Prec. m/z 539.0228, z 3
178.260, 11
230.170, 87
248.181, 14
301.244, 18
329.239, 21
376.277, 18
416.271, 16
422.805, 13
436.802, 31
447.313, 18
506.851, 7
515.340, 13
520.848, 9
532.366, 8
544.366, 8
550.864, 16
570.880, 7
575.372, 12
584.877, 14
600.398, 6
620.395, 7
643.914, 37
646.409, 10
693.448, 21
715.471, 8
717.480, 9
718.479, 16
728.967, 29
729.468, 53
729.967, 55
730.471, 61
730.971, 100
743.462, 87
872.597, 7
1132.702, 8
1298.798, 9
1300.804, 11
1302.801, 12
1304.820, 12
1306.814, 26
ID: (+229.16)-VSVK(+229.16)PAQAK(+229.16)
Assignment confidence: 99%
Bond coverage: 8 of 8 | Measured neutral mass: 1614.047 Da
Assignments: 230.170 intact tag | 301.244 a1 | 329.239 b1 | 376.277 y1 | 416.271 b2 | 436.802 b4++ | 447.313 y2 | 515.340 b3 | 520.848 b6++ | 544.366 int(SVK(+229.16)) | 550.864 y6++ | 575.372 y3 | 584.877 b7++ | 600.398 y7++ | 620.395 b8++ | 643.914 y8++ | 646.409 y4 | 743.462 y5 | 872.597 b4

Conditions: The sample was prepared from Cricetulus griseus. Recorded for this sample: tmt channels: CHO-K1-IgG cells, CHL-YN-IgG cells, lung tissue (triplicates); fraction: 24. The protease used was trypsin. For these measurements the instrument was Orbitrap Fusion Lumos and fragmentation was done by HCD.